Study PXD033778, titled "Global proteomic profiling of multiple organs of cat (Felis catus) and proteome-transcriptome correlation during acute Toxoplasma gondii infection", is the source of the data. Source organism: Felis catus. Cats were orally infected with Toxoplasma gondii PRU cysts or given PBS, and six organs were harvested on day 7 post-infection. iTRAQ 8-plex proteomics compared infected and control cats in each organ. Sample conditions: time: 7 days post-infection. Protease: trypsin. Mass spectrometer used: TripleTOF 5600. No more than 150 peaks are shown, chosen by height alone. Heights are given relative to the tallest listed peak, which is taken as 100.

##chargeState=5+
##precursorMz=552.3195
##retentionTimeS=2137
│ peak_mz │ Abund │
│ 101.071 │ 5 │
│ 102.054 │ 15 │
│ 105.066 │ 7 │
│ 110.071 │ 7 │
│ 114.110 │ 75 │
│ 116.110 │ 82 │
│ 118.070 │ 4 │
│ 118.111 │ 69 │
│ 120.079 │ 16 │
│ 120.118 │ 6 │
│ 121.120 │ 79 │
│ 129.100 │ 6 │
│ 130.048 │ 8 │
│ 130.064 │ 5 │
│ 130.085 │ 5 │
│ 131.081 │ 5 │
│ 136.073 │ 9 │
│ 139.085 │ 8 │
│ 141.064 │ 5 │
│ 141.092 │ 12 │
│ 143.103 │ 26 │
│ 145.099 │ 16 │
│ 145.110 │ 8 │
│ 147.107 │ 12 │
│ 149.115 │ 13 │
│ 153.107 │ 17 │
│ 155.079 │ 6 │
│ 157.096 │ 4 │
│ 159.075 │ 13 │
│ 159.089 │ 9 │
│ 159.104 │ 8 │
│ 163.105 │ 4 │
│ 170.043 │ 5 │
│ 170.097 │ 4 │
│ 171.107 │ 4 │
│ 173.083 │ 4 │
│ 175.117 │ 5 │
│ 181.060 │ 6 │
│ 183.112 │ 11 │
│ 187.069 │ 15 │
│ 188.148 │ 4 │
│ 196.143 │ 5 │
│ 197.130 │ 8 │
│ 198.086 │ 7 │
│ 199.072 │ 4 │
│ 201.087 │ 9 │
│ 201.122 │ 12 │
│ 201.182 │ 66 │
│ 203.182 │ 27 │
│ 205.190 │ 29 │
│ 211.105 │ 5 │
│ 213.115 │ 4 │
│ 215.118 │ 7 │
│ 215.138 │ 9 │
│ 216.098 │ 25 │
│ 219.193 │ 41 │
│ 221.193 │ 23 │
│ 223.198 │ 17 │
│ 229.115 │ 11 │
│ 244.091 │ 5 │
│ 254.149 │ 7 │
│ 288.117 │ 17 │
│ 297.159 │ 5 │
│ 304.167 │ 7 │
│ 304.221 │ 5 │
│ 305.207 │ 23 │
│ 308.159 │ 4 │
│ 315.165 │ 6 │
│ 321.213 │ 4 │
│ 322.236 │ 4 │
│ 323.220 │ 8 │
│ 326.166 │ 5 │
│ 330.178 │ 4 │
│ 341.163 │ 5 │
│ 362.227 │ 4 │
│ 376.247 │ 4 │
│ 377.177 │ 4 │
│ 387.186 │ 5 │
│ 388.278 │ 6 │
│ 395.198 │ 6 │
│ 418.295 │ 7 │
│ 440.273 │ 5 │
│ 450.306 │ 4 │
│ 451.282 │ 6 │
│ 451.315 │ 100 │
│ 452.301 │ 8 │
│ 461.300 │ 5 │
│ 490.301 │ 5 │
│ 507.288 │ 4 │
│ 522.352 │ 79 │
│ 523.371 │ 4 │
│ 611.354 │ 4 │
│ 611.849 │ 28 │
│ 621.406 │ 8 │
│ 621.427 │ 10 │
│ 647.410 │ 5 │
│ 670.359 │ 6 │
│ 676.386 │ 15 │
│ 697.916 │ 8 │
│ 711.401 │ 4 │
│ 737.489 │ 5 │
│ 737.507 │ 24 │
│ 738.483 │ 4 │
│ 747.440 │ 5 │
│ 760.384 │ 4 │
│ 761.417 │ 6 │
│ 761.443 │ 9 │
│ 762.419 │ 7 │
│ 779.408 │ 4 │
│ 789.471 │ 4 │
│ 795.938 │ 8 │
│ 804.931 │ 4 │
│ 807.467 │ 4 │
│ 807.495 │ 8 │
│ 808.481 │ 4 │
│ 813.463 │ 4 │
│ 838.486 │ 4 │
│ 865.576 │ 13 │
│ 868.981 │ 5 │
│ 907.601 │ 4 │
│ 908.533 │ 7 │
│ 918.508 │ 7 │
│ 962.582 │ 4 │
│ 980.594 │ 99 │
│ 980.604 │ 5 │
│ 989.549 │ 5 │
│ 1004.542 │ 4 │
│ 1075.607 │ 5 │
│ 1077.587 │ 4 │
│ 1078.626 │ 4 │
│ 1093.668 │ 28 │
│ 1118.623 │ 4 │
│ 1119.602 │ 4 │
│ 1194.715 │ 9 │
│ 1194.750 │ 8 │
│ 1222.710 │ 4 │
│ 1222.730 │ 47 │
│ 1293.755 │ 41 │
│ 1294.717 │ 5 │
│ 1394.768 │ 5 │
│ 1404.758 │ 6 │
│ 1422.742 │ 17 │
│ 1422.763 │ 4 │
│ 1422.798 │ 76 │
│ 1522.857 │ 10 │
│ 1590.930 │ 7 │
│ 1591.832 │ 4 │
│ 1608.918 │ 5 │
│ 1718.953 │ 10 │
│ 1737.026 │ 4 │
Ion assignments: y1 = 451.315, y2 = 522.352, y3 = 621.427, y5 = 807.495, y6 = 908.533, b1 = 737.507, b2 = 865.576, b3 = 980.594, b4 = 1093.668, b5 = 1222.730, b6 = 1293.755, b7 = 1422.798, b8++ = 761.443, b9 = 1608.918, b10++ = 868.981, b13++ = 1004.542, b15++ = 1118.623, y5-H2O = 789.471, b3-H2O = 962.582, b9-H2O++ = 795.938, b10-H2O = 1718.953, int TGE = 288.117, int VSQ = 315.165, int AEVS = 387.186, immonium Q = 101.071, immonium E = 102.054, reporter = 114.110, reporter = 116.110, reporter = 118.111, reporter = 120.118, reporter = 121.120
Potential peptides: {"[+304.2054]-K[+304.2054]QDLEAEVSQLTGEVAK[+304.2054]": "99%"}
Precursor error: -2.8 ppm
Intensity explained: 48%
Cleavages seen: 16 of 16
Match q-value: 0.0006
Protein: Diaphanous related formin 1 (DIAPH1, A0ABI8AE15)
Species: Felis catus
Precursor neutral mass: 2756.561 Da